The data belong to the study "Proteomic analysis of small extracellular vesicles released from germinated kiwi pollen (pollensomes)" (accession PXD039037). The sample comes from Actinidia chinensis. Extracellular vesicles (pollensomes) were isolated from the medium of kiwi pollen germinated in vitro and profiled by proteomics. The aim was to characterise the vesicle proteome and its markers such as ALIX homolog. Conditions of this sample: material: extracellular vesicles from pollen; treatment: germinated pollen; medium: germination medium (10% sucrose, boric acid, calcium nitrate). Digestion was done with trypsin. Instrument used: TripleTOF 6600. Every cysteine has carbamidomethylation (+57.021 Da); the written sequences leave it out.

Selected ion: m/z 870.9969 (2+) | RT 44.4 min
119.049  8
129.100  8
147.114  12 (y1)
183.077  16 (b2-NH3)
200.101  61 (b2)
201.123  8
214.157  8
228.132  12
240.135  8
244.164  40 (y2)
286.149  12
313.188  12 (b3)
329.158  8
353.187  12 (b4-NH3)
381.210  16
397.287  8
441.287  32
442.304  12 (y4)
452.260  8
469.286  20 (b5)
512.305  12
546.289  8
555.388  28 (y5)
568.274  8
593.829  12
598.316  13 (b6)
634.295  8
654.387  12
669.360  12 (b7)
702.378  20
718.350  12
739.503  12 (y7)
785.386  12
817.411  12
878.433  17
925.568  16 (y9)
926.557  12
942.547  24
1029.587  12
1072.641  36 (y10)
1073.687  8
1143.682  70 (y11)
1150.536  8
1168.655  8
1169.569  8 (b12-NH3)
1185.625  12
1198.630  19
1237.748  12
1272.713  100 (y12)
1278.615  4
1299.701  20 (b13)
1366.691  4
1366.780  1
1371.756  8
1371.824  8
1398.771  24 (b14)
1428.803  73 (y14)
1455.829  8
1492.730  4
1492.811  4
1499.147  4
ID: AQLGVEAFADALLVVPK [almost certain]
Modified residues: none | Chemical formula: C81H133N19O23 | Theoretical neutral mass: 1739.9822 Da | Precursor mass error: -1.7 ppm | Matched intensity: 58% | Residues the ladder does not order: A1-Q2, G4-V5, A9-D10, A11-L12